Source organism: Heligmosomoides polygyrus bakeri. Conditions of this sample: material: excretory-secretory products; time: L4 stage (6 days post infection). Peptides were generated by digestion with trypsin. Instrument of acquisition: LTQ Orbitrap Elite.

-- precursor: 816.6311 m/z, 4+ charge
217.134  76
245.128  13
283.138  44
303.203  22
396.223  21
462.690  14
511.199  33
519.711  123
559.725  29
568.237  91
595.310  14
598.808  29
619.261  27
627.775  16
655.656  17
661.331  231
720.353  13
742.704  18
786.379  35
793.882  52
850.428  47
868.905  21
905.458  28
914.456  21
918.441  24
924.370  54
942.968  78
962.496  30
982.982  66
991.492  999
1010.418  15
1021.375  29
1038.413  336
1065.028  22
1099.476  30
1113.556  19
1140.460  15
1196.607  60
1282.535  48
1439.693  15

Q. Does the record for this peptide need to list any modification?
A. No modification to report.

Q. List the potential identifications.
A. DDIAHNEENPFPGQLFNEPHGPNVYEGVK - 99%

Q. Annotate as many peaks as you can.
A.
- y3, 303.203
- y5, 595.310
- y9, 962.496
- y11, 1196.607
- y11 2+, 598.808
- y13, 1439.693
- y13 2+, 720.353
- y14 2+, 793.882
- y15 2+, 850.428
- y16 2+, 914.456
- y17 2+, 942.968
- y18 2+, 991.492
- y18 3+, 661.331
- y19 2+, 1065.028
- y20 2+, 1113.556
- y20 3+, 742.704
- b8, 924.370
- b8 2+, 462.690
- b9, 1038.413
- b9 2+, 519.711
- b10 2+, 568.237
- b11, 1282.535
- y18-NH3 2+, 982.982
- b9-NH3 2+, 511.199
- b10-NH3 2+, 559.725
- a9, 1010.418
- int PF-CO, 217.134
- int PF, 245.128
- int PGQ, 283.138
- int PGQL, 396.223

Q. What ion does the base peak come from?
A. m/z: 991.492 | Ion: y18 2+ | Description: the last 18 residues (PGQLFNEPHGPNVYEGVK), charge 2+

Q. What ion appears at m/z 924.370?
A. Identity of m/z 924.370: b8 - the first 8 residues (DDIAHNEE), charge 1+.

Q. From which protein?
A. legumain (A0A8L8JU57), residues 81 to 109; the same sequence is also encoded elsewhere (other genes: 1).

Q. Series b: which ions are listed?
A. b8, b9, b10 and b11.